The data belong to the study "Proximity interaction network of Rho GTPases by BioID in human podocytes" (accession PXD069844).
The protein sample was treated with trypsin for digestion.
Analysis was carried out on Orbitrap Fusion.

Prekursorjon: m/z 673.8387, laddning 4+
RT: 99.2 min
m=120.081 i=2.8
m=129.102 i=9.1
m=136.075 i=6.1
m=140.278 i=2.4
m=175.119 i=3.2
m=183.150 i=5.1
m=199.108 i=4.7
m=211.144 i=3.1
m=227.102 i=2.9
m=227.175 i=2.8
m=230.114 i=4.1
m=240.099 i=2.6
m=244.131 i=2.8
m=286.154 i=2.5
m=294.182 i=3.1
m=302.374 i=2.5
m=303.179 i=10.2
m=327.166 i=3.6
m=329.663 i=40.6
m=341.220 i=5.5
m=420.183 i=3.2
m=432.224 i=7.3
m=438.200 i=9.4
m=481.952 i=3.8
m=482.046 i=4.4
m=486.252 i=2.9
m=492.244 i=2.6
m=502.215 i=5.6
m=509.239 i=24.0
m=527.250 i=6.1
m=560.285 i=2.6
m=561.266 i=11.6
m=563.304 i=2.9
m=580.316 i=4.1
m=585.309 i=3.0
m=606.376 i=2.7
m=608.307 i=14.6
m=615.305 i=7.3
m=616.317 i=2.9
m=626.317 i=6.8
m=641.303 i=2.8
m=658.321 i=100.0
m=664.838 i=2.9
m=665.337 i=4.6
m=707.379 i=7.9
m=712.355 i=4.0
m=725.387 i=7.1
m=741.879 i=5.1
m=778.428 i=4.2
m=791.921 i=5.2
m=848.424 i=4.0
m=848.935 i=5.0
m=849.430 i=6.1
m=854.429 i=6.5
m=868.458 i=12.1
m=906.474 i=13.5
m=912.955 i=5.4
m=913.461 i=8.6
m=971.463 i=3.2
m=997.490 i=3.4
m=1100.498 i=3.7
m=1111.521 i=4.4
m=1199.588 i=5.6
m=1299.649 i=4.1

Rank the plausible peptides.
EPTQAVVEEQVLDKEEPLPEEQR [0.99]

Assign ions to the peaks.
175.119 [y1], 303.179 [y2], 432.224 [y3], 561.266 [y4], 658.321 [y5], 329.663 [y5^2], 868.458 [y7], 997.490 [y8], 741.879 [y12^2], 227.102 [b2], 527.250 [b5], 626.317 [b6], 725.387 [b7], 854.429 [b8], 1111.521 [b10], 848.424 [b15^2], 912.955 [b16^2], 286.154 [y2-NH3], 438.200 [b4-H2O], 509.239 [b5-H2O], 608.307 [b6-H2O], 707.379 [b7-H2O], 199.108 [a2], 183.150 [internal PL-CO], 211.144 [internal PL], 230.114 [internal TQ], 244.131 [internal DK], 327.166 [internal PTQ], 341.220 [internal QVL], 502.215 [internal DKEE], 913.461 [b16^2 iso1]

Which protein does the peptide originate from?
Band 4.1-like protein 2 (EPB41L2, O43491), residues 101 to 123.

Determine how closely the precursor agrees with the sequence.
The theoretical m/z is 673.8383, which gives an error of +0.7 ppm.

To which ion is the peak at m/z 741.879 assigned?
It is y12^2 at m/z 741.879: the last 12 residues (LDKEEPLPEEQR), charge 2+.

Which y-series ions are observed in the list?
y1, y2, y3, y4, y5, y7, y8 and y12.